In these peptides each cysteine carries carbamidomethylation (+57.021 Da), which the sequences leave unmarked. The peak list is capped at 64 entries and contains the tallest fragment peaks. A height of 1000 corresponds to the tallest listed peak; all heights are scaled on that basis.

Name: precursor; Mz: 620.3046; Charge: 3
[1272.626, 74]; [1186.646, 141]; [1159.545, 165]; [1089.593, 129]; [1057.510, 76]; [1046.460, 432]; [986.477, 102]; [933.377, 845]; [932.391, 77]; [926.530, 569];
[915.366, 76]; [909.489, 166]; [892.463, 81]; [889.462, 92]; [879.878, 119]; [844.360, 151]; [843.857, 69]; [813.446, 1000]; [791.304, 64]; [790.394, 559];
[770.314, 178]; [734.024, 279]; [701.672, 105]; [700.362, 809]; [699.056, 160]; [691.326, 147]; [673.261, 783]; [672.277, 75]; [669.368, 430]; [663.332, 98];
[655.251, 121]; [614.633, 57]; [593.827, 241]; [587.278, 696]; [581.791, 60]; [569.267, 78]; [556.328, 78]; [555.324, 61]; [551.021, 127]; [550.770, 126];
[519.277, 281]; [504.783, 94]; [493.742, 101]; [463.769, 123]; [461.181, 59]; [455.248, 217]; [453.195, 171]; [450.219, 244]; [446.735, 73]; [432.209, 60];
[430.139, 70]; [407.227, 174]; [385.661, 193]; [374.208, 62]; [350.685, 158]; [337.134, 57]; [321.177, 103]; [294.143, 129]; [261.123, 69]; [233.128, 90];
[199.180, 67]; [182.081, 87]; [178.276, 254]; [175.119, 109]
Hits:
#1 KN(deam)CGPDPYIIIHESSK | 98%
Modified residues: deamidation on N2
Molecular formula: C81H127N21O27S
Calculated monoisotopic mass: 1857.8931 Da
Precursor mass error: -0.6 ppm
Share of listed intensity explained: 63%
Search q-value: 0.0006
Neutral mass: 1857.892 Da
Fragment ions:
mz,ion
233.128,PY-28 internal
261.123,PY internal
294.143,y5^2+
321.177,y3
337.134,b6^2+
350.685,y6^2+
374.208,PYI internal
385.661,b7^2+
407.227,y7^2+
430.139,N(deam)CGP internal
432.209,y4-18
450.219,y4
461.181,b4
463.769,y8^2+
569.267,y5-18
587.278,y5
593.827,y10^2+
614.633,p-17^3+
655.251,b6-18
673.261,b6
700.362,y6
770.314,b7
813.446,y7
915.366,b8-18
926.530,y8
933.377,b8
1046.460,b9
1089.593,y9
1159.545,b10
1186.646,y10
1272.626,b11

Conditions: This one is from Saccharomyces cerevisiae. Sample conditions: run type: fraction series; material: purified MCM2-7 double hexamer-Sld3/Sld7 protein complex; treatment: BS3 crosslinking; dose: 5 mM BS3; extract: tryptic peptides, size exclusion enriched crosslinked peptides; fraction: SEC fraction 10. The protease used was trypsin. The instrument in this experiment was Orbitrap Fusion Lumos.